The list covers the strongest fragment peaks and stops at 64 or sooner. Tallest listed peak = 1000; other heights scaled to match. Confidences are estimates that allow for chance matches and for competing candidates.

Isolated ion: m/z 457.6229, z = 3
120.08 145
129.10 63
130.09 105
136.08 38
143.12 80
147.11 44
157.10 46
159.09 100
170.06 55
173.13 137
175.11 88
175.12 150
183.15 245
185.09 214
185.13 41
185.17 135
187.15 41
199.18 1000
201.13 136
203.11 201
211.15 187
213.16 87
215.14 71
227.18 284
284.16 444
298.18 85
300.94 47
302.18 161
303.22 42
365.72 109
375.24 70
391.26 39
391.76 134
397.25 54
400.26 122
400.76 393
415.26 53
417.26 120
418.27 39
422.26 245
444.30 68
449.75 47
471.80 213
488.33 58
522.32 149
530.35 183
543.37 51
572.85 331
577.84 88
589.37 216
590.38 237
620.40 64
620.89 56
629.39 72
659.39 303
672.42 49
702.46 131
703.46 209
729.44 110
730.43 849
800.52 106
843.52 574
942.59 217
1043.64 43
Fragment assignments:
303.22 y2
417.26 y3
530.35 y4
659.39 y5
730.43 y6
365.72 y6++
843.52 y7
422.26 y7++
942.59 y8
471.80 y8++
1043.64 y9
522.32 y9++
572.85 y10++
629.39 y11++
227.18 b2
199.18 a2
173.13 internal-TV-CO
175.11 internal-TT-CO
185.09 internal-TT-H2O
185.13 internal-IA
185.17 internal-VI-CO
187.15 internal-LT-CO
201.13 internal-TV
203.11 internal-TT
213.16 internal-VI
215.14 internal-LT
284.16 internal-TTV-H2O
302.18 internal-TTV
415.26 internal-LTTV
Best match: LLTTVIAEINKR
ID confidence: 99%
Not ruled out: n/a
Mods: none
Formula: C61H111N17O18
Calculated mass: 1369.8293 Da
Error: +12.8 ppm
Intensity explained: 64%
Cleavages seen: 10 of 11
Measured neutral mass: 1369.847 Da

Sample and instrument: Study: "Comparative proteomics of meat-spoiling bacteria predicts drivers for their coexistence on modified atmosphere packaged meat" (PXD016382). Conditions of this sample: material: bacterial cells; medium: meat simulation medium; time: exponential growth phase. For digestion, trypsin was used. The mass spectrometer used was Q Exactive HF-X, with HCD as the fragmentation method.